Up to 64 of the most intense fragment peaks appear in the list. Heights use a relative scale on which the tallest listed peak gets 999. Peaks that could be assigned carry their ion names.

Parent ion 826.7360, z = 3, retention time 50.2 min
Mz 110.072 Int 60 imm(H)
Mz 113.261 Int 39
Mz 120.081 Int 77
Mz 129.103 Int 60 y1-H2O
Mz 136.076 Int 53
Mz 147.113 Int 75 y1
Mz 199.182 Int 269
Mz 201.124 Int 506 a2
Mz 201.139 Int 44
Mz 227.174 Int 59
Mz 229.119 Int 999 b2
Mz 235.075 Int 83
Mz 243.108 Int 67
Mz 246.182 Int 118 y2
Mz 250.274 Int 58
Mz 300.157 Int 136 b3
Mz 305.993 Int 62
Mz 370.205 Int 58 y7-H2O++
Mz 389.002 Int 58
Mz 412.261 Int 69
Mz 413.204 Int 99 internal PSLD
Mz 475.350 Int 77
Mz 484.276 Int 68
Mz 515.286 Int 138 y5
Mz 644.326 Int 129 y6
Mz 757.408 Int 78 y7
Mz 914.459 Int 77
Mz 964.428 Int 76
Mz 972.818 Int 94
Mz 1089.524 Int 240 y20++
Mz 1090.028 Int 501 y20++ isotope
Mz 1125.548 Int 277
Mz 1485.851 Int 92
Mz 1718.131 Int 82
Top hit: VEAPSLDVHMDSPDINIEGPDVK via the M+1 peak, moderate / VEAPSLDVHMDSPDIN[Deamidated]IEGPDVK, very weak
Either deamidation, or the instrument picked a heavier isotope.
Source protein: Neuroblast differentiation-associated protein AHNAK (AHNAK, Q09666) | Species: Homo sapiens | Measured neutral mass: 2477.186 Da (M+1 peak)

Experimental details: Material from Homo sapiens was analysed. Peptides were produced with trypsin as the protease. Fragmentation type: HCD.